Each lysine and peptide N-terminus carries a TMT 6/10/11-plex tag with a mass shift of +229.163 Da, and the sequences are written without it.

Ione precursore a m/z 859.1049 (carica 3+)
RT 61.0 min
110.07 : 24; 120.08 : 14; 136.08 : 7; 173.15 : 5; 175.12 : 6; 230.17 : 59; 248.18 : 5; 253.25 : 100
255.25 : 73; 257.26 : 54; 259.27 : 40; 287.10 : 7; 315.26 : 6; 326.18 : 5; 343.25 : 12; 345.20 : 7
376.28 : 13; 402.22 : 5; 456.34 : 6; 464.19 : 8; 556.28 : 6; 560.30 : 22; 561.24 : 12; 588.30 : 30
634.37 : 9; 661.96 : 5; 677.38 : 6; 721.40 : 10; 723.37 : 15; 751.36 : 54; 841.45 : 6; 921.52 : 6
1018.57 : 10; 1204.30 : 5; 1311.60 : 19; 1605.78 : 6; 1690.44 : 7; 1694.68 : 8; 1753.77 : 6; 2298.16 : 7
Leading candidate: DGWYPPGHGDVFPSLSNSGK [near certain]
Elemental formula: C112[13C]8H173N27[15N]2O34
Precursor mass error: +0.8 ppm
Matched intensity: 46%
Bond coverage: 10 of 19
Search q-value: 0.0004
Fragment annotation:
110.07 : 24 Imm-H; 120.08 : 14 Imm-F; 136.08 : 7 Imm-Y; 173.15 : 5 unknown; 175.12 : 6 unknown; 230.17 : 59 tag ion; 248.18 : 5 unknown; 253.25 : 100 unknown
255.25 : 73 unknown; 257.26 : 54 unknown; 259.27 : 40 unknown; 287.10 : 7 unknown; 315.26 : 6 unknown; 326.18 : 5 unknown; 343.25 : 12 unknown; 345.20 : 7 b1
376.28 : 13 y1; 402.22 : 5 b2; 456.34 : 6 unknown; 464.19 : 8 int PGHGD; 556.28 : 6 unknown; 560.30 : 22 a3; 561.24 : 12 int PPGHGD; 588.30 : 30 b3
634.37 : 9 y4; 661.96 : 5 unknown; 677.38 : 6 unknown; 721.40 : 10 y5; 723.37 : 15 a4; 751.36 : 54 b4; 841.45 : 6 unknown; 921.52 : 6 y7
1018.57 : 10 y8; 1204.30 : 5 unknown; 1311.60 : 19 b10; 1605.78 : 6 unknown; 1690.44 : 7 unknown; 1694.68 : 8 unknown; 1753.77 : 6 unknown; 2298.16 : 7 unknown

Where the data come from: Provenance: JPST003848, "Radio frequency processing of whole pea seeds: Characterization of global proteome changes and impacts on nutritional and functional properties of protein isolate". The sample was taken from Lathyrus oleraceus subsp. oleraceus. Sample details: material: seed protein isolate. Enzyme: trypsin. Run on Q Exactive.